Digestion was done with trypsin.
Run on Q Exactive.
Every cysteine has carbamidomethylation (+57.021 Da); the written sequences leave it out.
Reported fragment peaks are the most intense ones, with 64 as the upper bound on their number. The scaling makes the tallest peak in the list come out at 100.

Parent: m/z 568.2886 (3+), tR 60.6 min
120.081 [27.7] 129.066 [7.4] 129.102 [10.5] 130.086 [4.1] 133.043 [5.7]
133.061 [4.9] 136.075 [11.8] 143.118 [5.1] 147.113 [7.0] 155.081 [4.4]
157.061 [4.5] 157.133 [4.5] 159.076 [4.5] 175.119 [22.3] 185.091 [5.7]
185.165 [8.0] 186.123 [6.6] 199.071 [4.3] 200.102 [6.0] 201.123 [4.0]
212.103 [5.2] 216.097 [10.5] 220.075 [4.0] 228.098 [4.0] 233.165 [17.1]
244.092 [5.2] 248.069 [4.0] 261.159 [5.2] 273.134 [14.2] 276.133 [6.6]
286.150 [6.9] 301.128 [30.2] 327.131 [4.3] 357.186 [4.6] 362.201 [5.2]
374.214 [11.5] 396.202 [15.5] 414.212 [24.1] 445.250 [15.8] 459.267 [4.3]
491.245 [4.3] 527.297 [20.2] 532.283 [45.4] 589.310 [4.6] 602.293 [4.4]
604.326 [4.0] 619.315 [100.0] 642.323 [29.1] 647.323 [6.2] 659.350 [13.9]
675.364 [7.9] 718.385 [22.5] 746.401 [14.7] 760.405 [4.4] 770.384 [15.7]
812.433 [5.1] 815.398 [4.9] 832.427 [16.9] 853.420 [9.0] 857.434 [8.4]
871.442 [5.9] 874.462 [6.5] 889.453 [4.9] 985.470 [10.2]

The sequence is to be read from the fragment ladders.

Taking the precursor at m/z 568.2886 with its charge of 3+, we get a neutral mass of 1701.844 Da.

Starting from water plus a proton (19.018), the y series reads from the C-terminus:
y1 175.119: +156.101 = R
y3 374.214: +199.095 = maybe A + Q; order not shown
y4 445.250: +71.036 = A
y5 532.283: +87.033 = S
y6 619.315: +87.032 = S
y7 718.385: +99.070 = V
y8 832.427: +114.042 = N
From the last y ion to the intact peptide (MH+): 870.42 = an unresolved gap

b ions in order from the N-terminus, measured from a proton (1.007):
b2 301.128: +300.121 = maybe H + Y, or N + W; order not shown
b3 414.212: +113.084 = L/I
b4 527.297: +113.085 = L/I
b5 642.323: +115.026 = D
b6 770.384: +128.061 = Q
b8 985.470: +215.086 = maybe N + T, or Q + S; order not shown

The complement of y 832.427 lies 101.05 from b 770.384: T

The steps fix [300.121 Da]LLDQTNVSSA[199.095 Da]R, where a mass stands for residues that they leave open. Leu and Ile weigh the same, so both are written L.

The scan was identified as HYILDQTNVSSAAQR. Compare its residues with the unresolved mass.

300.121 Da is HY, whose residues add up to 300.122.
199.095 Da is AQ, whose residues add up to 199.096.
Total: 1701.843 Da calculated, 1701.844 Da from the precursor.

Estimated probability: 0.99
Fragment ions:
- imm(Y), 136.075
- internal SA, 159.076
- y(1), 175.119
- internal AQ, 200.102
- internal TN, 216.097
- internal DQ, 244.092
- a(2), 273.134
- y(2)-NH3, 286.150
- b(2), 301.128
- y(3)-NH3, 357.186
- y(3), 374.214
- b(3)-H2O, 396.202
- b(3), 414.212
- y(4), 445.250
- b(4), 527.297
- y(5), 532.283
- y(6)-NH3, 602.293
- y(6), 619.315
- b(5), 642.323
- y(7), 718.385
- b(6), 770.384
- y(8)-NH3, 815.398
- y(8), 832.427
- b(7)-H2O, 853.420
- b(8), 985.470